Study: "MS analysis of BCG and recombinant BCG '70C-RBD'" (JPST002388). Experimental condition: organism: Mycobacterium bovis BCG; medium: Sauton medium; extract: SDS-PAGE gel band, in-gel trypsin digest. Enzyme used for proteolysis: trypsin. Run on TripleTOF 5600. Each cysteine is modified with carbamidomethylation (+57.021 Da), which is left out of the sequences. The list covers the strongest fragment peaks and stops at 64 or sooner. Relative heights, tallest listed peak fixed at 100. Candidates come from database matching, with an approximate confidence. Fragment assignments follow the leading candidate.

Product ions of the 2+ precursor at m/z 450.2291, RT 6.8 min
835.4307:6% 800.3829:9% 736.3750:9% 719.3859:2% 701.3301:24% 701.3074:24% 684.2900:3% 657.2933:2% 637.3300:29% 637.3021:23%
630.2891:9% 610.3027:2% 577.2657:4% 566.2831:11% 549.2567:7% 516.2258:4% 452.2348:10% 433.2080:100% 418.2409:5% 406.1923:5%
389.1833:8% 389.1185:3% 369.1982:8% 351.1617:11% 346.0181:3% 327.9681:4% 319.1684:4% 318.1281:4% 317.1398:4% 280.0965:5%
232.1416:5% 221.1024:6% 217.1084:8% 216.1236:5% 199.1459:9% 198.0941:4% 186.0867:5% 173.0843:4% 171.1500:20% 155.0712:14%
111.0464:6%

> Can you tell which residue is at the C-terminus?
Arginine, R.

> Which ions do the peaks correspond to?
| m/z | ion |
|---|---|
| 232.1416 | y2 |
| 369.1982 | y3 |
| 516.2258 | y4 |
| 630.2891 | y5 |
| 701.3074 | y6 |
| 351.1617 | y6++ |
| 800.3829 | y7 |
| 199.1459 | b2 |
| 452.2348 | y4-CH4SO |
| 566.2831 | y5-CH4SO |
| 684.2900 | y6-NH3 |
| 736.3750 | y7-CH4SO |
| 171.1500 | a2 |

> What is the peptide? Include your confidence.
VVANM(ox)HGR, probability 0.99